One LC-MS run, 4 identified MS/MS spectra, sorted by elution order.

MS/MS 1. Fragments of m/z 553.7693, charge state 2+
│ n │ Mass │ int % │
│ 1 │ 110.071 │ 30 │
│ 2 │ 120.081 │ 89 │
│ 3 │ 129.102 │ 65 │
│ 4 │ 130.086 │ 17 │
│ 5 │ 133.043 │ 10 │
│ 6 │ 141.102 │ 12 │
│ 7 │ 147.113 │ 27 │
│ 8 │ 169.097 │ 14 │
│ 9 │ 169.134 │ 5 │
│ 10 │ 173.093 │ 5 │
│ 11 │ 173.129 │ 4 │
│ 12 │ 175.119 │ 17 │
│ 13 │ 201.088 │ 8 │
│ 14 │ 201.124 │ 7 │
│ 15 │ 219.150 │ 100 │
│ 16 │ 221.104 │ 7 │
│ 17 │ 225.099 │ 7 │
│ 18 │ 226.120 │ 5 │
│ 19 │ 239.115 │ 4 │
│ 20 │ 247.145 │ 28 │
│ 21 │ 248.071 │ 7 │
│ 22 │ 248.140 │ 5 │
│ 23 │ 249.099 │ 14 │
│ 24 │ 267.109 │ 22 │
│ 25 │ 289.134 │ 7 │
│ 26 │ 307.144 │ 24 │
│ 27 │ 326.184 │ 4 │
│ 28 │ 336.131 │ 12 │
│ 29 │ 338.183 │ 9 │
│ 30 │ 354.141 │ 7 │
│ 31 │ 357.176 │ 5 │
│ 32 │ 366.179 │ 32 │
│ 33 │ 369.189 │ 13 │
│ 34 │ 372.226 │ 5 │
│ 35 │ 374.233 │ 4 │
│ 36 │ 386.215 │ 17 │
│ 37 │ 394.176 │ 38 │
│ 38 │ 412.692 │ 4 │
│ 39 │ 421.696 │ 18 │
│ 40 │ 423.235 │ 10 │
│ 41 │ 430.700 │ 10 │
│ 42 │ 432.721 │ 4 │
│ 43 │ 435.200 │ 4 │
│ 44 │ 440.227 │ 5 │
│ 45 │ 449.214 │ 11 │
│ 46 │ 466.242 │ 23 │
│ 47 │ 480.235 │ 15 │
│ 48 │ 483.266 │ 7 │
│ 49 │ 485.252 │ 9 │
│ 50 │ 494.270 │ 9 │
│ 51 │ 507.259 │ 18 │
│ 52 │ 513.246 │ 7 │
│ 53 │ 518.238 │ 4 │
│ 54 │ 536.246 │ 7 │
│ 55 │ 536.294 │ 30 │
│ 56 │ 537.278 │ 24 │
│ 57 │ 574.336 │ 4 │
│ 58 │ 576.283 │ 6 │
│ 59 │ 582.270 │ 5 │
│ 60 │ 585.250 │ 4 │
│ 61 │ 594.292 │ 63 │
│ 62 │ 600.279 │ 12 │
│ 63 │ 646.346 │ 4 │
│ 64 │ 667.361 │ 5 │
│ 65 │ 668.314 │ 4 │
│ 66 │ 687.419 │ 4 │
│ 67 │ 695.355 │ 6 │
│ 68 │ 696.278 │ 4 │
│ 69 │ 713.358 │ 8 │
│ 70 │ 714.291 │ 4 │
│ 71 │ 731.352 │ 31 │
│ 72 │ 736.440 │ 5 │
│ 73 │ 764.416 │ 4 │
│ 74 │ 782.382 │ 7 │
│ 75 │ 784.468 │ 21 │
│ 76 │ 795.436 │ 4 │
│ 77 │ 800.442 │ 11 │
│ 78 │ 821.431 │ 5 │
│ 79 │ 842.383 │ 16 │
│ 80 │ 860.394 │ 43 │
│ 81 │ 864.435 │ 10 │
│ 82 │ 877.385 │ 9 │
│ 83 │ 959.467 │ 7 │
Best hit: FVEHSISC[Carbamidomethyl]K (99%)
PTMs: carbamidomethylation on C8
Formula: C48H75N13O15S
Neutral mass: 1105.524 Da
Peak identities: 110.07 = immonium H | 120.08 = immonium F | 129.10 = y1-H2O | 130.09 = y1-NH3 | 133.04 = immonium C(cam) | 147.11 = y1 | 173.13 = int(SI-CO) | 201.12 = int(SI) | 219.15 = a2 | 225.10 = int(HS) | 239.12 = int(EH-CO) | 247.15 = b2 | 248.07 = int(SC[Carbamidomethyl]) | 249.10 = int(EH-H2O) | 267.11 = int(EH) | 289.13 = y5-NH3 2+ | 307.14 = y2 | 336.13 = int(EHS-H2O) | 338.18 = int(HSI) | 354.14 = int(EHS) | 357.18 = y6-H2O 2+ | 366.18 = y6 2+ | 394.18 = y3 | 421.70 = y7-H2O 2+ | 430.70 = y7 2+ | 480.24 = y8 2+ | 485.25 = a4 | 507.26 = y4 | 513.25 = b4 | 576.28 = y5-H2O | 582.27 = b5-H2O | 594.29 = y5 | 600.28 = b5 | 695.36 = b6-H2O | 713.36 = b6 | 731.35 = y6 | 782.38 = b7-H2O | 842.38 = y7-H2O | 860.39 = y7 | 959.47 = y8

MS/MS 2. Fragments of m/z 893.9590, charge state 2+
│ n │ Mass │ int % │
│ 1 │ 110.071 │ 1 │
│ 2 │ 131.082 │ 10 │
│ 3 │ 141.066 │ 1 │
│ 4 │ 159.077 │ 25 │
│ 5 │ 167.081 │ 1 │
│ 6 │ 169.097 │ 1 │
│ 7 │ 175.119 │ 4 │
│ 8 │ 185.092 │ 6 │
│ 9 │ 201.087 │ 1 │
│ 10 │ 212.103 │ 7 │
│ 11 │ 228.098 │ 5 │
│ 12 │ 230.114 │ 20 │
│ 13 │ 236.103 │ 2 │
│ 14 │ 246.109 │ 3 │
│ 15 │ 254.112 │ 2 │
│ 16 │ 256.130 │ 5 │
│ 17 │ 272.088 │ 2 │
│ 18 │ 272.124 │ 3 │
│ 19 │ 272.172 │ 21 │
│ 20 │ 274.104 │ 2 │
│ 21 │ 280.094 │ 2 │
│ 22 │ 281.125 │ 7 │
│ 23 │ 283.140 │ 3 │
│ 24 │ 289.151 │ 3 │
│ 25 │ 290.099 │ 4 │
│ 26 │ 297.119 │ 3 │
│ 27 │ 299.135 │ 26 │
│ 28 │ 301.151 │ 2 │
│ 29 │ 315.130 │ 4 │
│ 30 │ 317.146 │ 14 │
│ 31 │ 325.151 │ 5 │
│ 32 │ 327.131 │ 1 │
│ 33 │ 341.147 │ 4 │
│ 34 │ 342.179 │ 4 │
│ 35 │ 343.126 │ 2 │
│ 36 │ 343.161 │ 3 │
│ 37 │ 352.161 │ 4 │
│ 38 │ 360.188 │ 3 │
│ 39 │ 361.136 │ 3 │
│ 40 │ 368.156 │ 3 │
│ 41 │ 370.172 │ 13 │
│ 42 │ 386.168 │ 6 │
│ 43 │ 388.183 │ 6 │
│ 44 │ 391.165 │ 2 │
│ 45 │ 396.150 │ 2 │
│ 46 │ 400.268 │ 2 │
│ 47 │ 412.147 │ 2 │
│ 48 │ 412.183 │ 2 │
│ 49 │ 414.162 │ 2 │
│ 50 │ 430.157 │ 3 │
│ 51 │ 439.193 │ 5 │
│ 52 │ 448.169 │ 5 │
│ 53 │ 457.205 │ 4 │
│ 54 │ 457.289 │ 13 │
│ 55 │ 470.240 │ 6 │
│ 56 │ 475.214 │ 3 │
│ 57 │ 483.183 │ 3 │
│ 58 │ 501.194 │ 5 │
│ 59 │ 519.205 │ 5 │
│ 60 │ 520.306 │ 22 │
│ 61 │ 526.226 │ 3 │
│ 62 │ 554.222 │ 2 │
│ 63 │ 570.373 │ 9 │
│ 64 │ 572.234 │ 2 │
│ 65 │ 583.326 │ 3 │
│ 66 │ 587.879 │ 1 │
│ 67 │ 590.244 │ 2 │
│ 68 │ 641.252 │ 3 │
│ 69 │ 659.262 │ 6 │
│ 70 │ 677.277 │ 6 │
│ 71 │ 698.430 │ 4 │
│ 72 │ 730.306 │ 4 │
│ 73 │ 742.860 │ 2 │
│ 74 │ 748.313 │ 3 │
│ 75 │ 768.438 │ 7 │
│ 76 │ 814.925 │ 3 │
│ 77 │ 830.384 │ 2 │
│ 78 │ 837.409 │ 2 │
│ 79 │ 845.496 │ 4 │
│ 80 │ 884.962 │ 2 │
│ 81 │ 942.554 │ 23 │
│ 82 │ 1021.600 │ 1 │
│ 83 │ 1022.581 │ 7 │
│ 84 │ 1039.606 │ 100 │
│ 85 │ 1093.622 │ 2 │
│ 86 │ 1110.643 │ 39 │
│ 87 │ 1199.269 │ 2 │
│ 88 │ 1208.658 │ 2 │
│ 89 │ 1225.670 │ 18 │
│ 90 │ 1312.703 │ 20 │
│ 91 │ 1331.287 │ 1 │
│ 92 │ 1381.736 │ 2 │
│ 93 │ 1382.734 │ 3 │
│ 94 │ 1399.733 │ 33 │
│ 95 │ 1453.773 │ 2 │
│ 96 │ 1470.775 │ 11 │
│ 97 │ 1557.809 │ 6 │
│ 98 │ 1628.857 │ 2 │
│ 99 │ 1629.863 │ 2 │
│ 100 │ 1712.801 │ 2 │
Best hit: SAASASSDAPPFQLGKPR (99%)
PTMs: none
Formula: C77H123N23O26
Neutral mass: 1785.903 Da
Peak identities: 131.08 = a2 | 141.07 = b2-H2O | 159.08 = b2 | 169.10 = int(AP) | 175.12 = y1 | 212.10 = b3-H2O | 228.10 = int(SAS-H2O) | 230.11 = b3 | 246.11 = int(SAS) | 272.09 = int(SSD-H2O) | 272.17 = y2 | 274.10 = int(SDA) | 289.15 = a4 | 290.10 = int(SSD) | 299.14 = b4-H2O | 301.15 = int(AASA) | 317.15 = b4 | 342.18 = int(PPF) | 360.19 = a5 | 361.14 = int(ASSD) | 370.17 = b5-H2O | 388.18 = b5 | 400.27 = y3 | 457.21 = b6-H2O | 457.29 = y4 | 470.24 = int(PPFQ) | 475.21 = b6 | 520.31 = y9 2+ | 570.37 = y5 | 583.33 = int(PPFQL) | 659.26 = b8-H2O | 677.28 = b8 | 698.43 = y6 | 730.31 = b9-H2O | 748.31 = b9 | 814.93 = y16 2+ | 845.50 = y7 | 884.96 = p-H2O 2+ | 942.55 = y8 | 1022.58 = y9-NH3 | 1039.61 = y9 | 1093.62 = y10-NH3 | 1110.64 = y10 | 1225.67 = y11 | 1312.70 = y12 | 1381.74 = y13-H2O | 1382.73 = y13-H2O iso1 | 1399.73 = y13 | 1470.78 = y14 | 1557.81 = y15

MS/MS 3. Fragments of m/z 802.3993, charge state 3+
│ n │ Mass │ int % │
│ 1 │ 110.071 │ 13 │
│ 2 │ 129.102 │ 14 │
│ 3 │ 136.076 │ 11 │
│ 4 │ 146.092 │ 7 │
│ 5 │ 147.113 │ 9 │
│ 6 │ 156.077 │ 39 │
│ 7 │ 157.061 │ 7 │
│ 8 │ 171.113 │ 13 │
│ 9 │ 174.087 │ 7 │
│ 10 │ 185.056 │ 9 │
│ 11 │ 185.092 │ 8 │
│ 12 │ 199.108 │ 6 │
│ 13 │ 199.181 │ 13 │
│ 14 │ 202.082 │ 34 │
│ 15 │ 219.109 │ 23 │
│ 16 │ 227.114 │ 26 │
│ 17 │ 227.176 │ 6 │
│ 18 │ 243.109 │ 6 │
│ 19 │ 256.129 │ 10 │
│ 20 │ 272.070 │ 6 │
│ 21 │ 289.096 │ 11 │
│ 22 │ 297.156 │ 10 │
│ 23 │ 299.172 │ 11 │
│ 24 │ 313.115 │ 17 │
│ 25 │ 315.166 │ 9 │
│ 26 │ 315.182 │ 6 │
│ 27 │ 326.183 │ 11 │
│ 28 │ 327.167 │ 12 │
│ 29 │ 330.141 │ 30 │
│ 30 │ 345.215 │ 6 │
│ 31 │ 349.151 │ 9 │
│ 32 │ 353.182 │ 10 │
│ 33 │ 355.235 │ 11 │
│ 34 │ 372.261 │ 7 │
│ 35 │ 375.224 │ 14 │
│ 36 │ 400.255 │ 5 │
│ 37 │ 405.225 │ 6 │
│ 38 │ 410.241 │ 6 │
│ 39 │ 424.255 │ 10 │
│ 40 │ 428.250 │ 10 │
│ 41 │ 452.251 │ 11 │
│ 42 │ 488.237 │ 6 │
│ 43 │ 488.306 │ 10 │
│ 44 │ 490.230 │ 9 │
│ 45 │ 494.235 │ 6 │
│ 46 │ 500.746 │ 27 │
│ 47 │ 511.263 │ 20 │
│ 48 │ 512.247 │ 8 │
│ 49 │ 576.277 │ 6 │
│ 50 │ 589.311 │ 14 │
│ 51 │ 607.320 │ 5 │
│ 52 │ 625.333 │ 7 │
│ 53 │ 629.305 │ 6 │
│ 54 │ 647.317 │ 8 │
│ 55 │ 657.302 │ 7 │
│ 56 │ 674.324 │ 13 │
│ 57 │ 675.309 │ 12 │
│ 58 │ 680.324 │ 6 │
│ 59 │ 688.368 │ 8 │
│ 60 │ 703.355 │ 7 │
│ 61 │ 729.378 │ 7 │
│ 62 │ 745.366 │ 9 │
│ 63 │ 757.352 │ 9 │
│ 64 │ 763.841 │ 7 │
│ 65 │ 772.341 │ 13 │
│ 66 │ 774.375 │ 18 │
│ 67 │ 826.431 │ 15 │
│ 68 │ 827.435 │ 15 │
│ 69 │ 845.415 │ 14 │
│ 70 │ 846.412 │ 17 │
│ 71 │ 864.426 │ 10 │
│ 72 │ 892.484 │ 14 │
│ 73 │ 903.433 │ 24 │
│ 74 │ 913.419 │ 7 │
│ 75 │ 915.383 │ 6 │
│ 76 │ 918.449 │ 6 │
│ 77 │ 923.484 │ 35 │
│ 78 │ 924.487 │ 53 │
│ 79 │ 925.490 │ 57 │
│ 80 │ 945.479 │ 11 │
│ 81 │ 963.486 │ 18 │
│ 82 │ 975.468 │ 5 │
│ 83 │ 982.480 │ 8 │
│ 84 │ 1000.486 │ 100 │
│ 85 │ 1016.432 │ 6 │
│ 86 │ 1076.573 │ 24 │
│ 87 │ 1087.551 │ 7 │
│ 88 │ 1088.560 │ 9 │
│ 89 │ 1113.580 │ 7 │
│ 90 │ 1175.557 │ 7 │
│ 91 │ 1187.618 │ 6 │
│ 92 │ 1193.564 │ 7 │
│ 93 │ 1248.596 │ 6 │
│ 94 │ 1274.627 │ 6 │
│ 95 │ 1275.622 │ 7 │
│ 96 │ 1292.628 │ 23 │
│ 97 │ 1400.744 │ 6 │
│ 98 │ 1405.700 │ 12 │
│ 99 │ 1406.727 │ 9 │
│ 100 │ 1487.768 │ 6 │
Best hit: SNQPSPAVHSSTVIPTGAYGQVAH (98%)
PTMs: none
Formula: C104H161N31O35
Neutral mass: 2404.176 Da
Peak identities: 110.07 = immonium H | 136.08 = immonium Y | 156.08 = y1 | 174.09 = a2 | 185.06 = b2-NH3 | 202.08 = b2 | 219.11 = y4-NH3 2+ | 227.11 = y2 | 256.13 = int(SPA) | 299.17 = int(QVA) | 313.12 = b3-NH3 | 326.18 = y3 | 327.17 = int(PTGA) | 330.14 = b3 | 349.15 = int(YGQ) | 353.18 = int(PSPA) | 405.23 = int(PAVH) | 452.25 = int(PSPAV) | 490.23 = int(PTGAY) | 494.24 = y5-NH3 | 500.75 = y10 2+ | 511.26 = y5 | 589.31 = int(PSPAVH) | 657.30 = y6-NH3 | 674.32 = y6 | 703.36 = b14 2+ | 745.37 = y7 | 903.43 = y9 | 918.45 = b9 | 982.48 = y10-H2O | 1000.49 = y10 | 1113.58 = y11 | 1175.56 = b12-H2O | 1193.56 = b12 | 1274.63 = b13-H2O | 1275.62 = b13-H2O iso1 | 1292.63 = b13 | 1405.70 = b14 | 1487.77 = y15

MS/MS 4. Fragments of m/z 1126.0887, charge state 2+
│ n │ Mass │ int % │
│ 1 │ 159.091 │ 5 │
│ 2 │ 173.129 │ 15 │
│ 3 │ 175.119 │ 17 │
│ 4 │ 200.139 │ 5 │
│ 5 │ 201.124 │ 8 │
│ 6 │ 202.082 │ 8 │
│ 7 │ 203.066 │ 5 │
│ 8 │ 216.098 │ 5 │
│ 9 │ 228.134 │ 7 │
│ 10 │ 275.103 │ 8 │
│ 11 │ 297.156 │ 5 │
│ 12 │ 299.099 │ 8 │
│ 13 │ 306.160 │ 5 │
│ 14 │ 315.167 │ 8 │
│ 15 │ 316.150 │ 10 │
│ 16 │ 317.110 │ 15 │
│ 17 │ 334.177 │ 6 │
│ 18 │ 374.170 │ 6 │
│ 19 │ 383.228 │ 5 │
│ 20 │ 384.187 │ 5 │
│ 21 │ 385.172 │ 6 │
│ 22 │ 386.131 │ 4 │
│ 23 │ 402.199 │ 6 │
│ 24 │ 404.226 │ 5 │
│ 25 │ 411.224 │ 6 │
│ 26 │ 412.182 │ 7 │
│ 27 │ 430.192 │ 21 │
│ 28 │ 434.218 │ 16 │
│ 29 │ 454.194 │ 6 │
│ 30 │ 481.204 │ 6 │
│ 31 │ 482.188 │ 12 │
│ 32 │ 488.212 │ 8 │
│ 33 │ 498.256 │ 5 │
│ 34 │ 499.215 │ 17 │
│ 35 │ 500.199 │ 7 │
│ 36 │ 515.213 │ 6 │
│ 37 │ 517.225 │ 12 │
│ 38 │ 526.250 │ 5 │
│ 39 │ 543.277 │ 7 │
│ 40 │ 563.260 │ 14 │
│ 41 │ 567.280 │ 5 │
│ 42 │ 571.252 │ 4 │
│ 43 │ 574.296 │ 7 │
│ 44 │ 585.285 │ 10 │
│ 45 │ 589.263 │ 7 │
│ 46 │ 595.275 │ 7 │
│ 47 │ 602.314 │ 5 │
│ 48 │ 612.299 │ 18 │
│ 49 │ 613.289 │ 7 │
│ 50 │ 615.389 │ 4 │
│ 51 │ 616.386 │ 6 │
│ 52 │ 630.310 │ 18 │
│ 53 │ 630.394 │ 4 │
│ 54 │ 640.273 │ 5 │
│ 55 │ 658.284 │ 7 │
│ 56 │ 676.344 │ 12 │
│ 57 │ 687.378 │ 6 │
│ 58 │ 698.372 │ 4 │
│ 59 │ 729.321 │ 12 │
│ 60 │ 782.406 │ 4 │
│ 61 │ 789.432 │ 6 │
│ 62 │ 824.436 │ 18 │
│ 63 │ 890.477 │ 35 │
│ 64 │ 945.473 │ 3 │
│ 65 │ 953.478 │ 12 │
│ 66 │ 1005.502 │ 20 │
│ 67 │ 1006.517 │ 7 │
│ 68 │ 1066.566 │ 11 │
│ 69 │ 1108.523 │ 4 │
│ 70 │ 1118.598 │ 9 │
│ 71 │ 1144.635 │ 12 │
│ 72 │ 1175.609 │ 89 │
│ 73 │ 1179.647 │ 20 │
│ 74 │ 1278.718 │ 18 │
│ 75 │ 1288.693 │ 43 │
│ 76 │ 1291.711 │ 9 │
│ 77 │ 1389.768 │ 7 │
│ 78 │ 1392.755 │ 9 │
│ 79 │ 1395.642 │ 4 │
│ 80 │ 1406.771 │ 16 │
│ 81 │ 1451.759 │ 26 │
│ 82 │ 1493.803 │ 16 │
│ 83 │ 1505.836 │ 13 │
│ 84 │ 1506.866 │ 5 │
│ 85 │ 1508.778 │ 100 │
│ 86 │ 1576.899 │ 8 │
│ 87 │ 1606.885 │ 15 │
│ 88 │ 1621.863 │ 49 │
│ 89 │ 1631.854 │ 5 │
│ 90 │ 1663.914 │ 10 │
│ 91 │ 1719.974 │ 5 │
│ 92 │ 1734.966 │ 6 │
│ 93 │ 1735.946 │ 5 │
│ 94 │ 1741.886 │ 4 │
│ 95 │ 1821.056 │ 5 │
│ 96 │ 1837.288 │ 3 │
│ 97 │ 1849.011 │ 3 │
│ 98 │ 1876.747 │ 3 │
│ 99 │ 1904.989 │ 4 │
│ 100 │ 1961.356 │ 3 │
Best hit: SINSN[Deamidated]LLGYIGIDTIIEQMR (98%)
PTMs: deamidation on N5
Formula: C98H163N25O33S
Neutral mass: 2250.163 Da
Peak identities: 173.13 = a2 | 175.12 = y1 | 200.14 = int(IN-CO) | 201.12 = b2 | 202.08 = int(NS) | 203.07 = int(SN[Deamidated]) | 228.13 = int(IN) | 297.16 = b3-H2O | 299.10 = int(NSN[Deamidated]-H2O) | 306.16 = y2 | 315.17 = b3 | 316.15 = int(SN[Deamidated]L) | 317.11 = int(NSN[Deamidated]) | 334.18 = int(LGY) | 384.19 = b4-H2O | 385.17 = b4-NH3 | 402.20 = b4 | 430.19 = int(INSN[Deamidated]) | 434.22 = y3 | 499.22 = b5-H2O | 500.20 = b5-NH3 | 517.23 = b5 | 563.26 = y4 | 602.31 = a6 | 612.30 = b6-H2O | 613.29 = b6-NH3 | 630.31 = b6 | 676.34 = y5 | 782.41 = b8-H2O | 789.43 = y6 | 890.48 = y7 | 945.47 = b9-H2O | 1005.50 = y8 | 1118.60 = y9 | 1175.61 = y10 | 1288.69 = y11 | 1451.76 = y12 | 1508.78 = y13 | 1621.86 = y14

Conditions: Species sampled: Homo sapiens. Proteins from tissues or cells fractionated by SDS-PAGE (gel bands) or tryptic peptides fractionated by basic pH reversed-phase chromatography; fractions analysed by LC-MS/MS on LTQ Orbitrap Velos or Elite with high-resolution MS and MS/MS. Sample details: clinical group: histologically normal; time: adult; material: frontal cortex; extract: basic reversed-phase peptide fractionation; method: basic reversed-phase fractionation, LTQ Orbitrap Elite; fraction: 07. Note that fragmentation was by HCD.